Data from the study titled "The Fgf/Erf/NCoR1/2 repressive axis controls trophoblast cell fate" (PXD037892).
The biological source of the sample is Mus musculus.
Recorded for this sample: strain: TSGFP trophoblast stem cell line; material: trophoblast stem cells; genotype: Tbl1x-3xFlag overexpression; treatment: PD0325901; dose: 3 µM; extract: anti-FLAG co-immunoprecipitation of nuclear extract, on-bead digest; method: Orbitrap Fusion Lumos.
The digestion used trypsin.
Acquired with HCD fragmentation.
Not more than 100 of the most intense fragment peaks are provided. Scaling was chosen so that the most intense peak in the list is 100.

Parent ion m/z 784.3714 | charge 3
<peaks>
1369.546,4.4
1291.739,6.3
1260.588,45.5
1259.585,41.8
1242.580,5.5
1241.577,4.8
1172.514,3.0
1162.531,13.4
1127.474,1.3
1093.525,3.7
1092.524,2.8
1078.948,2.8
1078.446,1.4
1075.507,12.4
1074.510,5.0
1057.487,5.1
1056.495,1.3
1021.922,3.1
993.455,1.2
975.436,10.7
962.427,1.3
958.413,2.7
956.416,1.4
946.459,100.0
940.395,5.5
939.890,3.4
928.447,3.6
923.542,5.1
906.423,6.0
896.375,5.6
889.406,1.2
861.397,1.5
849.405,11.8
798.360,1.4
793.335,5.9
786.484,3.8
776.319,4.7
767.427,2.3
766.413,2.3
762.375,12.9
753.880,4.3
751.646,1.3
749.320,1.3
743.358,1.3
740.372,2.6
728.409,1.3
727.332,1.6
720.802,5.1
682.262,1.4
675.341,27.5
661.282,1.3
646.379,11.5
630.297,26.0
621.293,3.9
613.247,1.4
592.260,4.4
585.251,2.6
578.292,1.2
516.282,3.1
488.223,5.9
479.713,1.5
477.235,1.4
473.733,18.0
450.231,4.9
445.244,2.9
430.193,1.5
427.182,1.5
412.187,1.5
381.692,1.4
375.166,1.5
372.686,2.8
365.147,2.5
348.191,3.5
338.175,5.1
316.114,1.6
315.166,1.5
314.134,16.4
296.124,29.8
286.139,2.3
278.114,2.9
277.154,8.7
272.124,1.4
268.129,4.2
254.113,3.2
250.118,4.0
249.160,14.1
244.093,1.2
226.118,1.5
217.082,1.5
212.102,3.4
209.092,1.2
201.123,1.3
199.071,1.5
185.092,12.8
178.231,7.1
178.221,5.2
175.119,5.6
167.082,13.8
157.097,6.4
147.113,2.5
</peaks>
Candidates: {"YLAEDSNISVPSEPSSPQSSTR": "99%"}
Modified residues: none | Formula: C98H155N27O40 | Calculated monoisotopic mass: 2350.0925 Da | Mass error: -0.0 ppm | Backbone bonds with an ion: 17 of 21 | Residues the ladder does not order: Y1-L2, S6-N7, S19-T21
Marked peaks:
175.119	y1 +R
450.231	y4 +SST
578.292	y5 +Q
675.341	y6 +P
338.175	y6++
762.375	y7 +S
381.692	y7++
849.405	y8 +S
946.459	y9 +P
473.733	y9++
1075.507	y10 +E
1162.531	y11 +S
1259.585	y12 +P
630.297	y12++
277.154	b2 +YL
348.191	b3 +A
477.235	b4 +E
592.260	b5 +D
793.335	b7 +SN
906.423	b8 +I
993.455	b9 +S
1092.524	b10 +V
372.686	y7-H2O++
928.447	y9-H2O
1057.487	y10-H2O
1241.577	y12-H2O
621.293	y12-H2O++
661.282	b6-H2O
975.436	b9-H2O
1074.510	b10-H2O
249.160	a2
157.097	internal-PS-CO
167.082	internal-PS-H2O
185.092	internal-PS
199.071	internal-SE-H2O
201.123	internal-IS
217.082	internal-SE
226.118	internal-PQ
254.113	internal-PSS-H2O
272.124	internal-PSS
296.124	internal-PSE-H2O
314.134	internal-PSE
315.166	internal-SNI
316.114	internal-AED
430.193	internal-DSNI
585.251	internal-PSEPSS
1093.525	b10 isotope
1242.580	y12-H2O isotope
1260.588	y12 isotope